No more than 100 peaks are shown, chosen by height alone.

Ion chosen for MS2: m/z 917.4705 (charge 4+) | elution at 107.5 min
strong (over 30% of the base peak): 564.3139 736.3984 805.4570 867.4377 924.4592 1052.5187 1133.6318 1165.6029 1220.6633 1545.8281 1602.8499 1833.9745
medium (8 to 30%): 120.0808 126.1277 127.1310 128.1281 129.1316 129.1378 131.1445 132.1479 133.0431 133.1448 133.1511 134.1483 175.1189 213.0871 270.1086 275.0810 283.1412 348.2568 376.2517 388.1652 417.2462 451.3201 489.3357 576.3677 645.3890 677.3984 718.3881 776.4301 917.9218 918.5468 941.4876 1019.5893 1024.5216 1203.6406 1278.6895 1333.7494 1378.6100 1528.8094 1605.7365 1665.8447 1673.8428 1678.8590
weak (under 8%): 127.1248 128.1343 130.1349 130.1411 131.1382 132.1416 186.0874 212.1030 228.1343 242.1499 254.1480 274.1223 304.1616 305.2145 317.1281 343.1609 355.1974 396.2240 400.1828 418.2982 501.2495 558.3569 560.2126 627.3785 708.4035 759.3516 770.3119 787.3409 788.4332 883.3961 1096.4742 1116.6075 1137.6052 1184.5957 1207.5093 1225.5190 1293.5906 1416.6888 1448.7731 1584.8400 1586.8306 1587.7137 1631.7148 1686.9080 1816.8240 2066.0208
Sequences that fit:
#1 (+304.21)-AISC(+57.02)MGQIIC(+57.02)NLGDNLGPDLSNTLQIFLER, probability 0.99
Modifications: a TMTpro tag on the N-terminus, carbamidomethylation on C4 and carbamidomethylation on C10
Monoisotopic mass: 3665.8540 Da
Precursor error: -0.3 ppm
Intensity explained: 75%
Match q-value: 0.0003
Source protein: Cullin-associated NEDD8-dissociated protein 1 (Cand1, P97536)
Position in protein: 589-618
Stretches of unproven order: C10-L12, G13-L16, T23-L24
Fragment annotation: 120.0808 immonium F, 126.1277 reporter, 127.1248 reporter, 127.1310 reporter, 128.1281 reporter, 128.1343 reporter, 129.1316 reporter, 129.1378 reporter, 130.1349 reporter, 130.1411 reporter, 131.1382 reporter, 131.1445 reporter, 132.1416 reporter, 132.1479 reporter, 133.0431 immonium C(cam), 133.1448 reporter, 133.1511 reporter, 134.1483 reporter, 175.1189 y1, 186.0874 int GQ, 213.0871 int PD, 228.1343 int NL, 242.1499 int QI, 270.1086 int GPD, 274.1223 int IC(+57.02), 275.0810 int C(+57.02)N, 304.1616 y2, 305.2145 intact tag, 317.1281 int MGQ, 343.1609 int DNL, 348.2568 a1, 376.2517 b1, 388.1652 int IC(+57.02)N, 400.1828 int NLGD, 417.2462 y3, 489.3357 b2, 501.2495 int IIC(+57.02)N, 558.3569 b3-H2O, 564.3139 y4, 576.3677 b3, 677.3984 y5, 708.4035 a4, 718.3881 b4-H2O, 736.3984 b4, 788.4332 y6-NH3, 805.4570 y6, 867.4377 b5, 924.4592 b6, 1019.5893 y8, 1024.5216 a7, 1052.5187 b7, 1116.6075 y9-NH3, 1133.6318 y9, 1137.6052 a8, 1165.6029 b8, 1203.6406 y10-NH3, 1220.6633 y10, 1278.6895 b9, 1333.7494 y11, 1448.7731 y12, 1528.8094 y13-NH3, 1545.8281 y13, 1584.8400 y14-H2O, 1602.8499 y14, 1665.8447 b12

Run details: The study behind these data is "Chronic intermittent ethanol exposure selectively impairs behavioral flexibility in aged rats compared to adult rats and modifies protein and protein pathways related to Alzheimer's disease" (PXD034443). Organism(s): Rattus norvegicus. The protease used was trypsin. What were the spectra measured on? Q Exactive HF.